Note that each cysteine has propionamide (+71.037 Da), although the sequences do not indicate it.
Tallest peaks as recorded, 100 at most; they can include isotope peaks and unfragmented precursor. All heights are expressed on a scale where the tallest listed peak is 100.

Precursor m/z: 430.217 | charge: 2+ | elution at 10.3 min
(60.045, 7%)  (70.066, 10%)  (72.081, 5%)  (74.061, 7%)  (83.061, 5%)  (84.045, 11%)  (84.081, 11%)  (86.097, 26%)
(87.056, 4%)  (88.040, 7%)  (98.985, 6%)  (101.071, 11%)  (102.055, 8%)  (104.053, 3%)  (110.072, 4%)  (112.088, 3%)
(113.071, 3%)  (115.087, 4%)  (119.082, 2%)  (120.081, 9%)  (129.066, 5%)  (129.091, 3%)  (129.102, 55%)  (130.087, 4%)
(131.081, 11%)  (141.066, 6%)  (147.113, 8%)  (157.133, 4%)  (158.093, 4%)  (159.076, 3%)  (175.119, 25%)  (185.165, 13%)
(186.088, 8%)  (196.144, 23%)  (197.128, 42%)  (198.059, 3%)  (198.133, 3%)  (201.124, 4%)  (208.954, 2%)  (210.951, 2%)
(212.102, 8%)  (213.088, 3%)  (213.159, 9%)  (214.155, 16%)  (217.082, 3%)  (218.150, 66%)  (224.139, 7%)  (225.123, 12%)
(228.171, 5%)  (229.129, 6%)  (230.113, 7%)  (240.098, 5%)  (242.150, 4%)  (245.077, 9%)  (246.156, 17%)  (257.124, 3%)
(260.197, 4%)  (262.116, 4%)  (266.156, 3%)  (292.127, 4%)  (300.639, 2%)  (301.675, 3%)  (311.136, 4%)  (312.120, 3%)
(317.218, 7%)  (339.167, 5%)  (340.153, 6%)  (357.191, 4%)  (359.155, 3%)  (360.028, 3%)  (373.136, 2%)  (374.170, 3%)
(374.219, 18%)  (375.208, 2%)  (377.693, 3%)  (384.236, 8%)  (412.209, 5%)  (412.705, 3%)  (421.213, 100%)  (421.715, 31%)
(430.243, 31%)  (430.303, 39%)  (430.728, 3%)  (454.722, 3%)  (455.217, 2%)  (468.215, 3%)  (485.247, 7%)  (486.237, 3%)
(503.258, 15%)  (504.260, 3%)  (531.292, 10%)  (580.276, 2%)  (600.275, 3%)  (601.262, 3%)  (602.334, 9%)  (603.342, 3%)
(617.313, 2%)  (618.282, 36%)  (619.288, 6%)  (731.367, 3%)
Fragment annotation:
84.045  imm. E-H2O
86.097  imm. L/I
88.040  imm. D
101.071  a(1)+
102.055  imm. E
112.088  imm. R-NH3
158.093  y(1)-NH3+
175.119  y(1)+
214.155  a(2)+
224.139  b(2)-H2O+
225.123  b(2)-NH3+
229.129  y(2)-NH3+
242.150  b(2)+
246.156  y(2)+
300.639  y(5)-H2O++
339.167  b(3)-H2O+
340.153  b(3)-NH3+
357.191  y(3)-NH3+
373.136  int. DEQ
374.219  y(3)+
421.213  precursor-H2O++
421.715  precursor-H2O++ M+1
468.215  b(4)-H2O+
485.247  y(4)-H2O+
486.237  y(4)-NH3+
503.258  y(4)+
504.260  y(4)+ M+1
600.275  y(5)-H2O+
601.262  y(5)-NH3+
618.282  y(5)+
619.288  y(5)+ M+1
731.367  y(6)+
Peptide matches:
1) QLDEQAR (very strong)
Modifications: none
Matched intensity: 42%
Protein's organism: Bos taurus
Observed mass: 858.419 Da

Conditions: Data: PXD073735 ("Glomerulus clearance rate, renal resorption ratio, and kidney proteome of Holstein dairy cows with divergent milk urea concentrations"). The sample was taken from Bos taurus. The sample: strain: German Holstein; material: kidney cortex and medulla; medium: total mixed ration, 15% crude protein. Digest: trypsin. Which instrument? Q Exactive HF.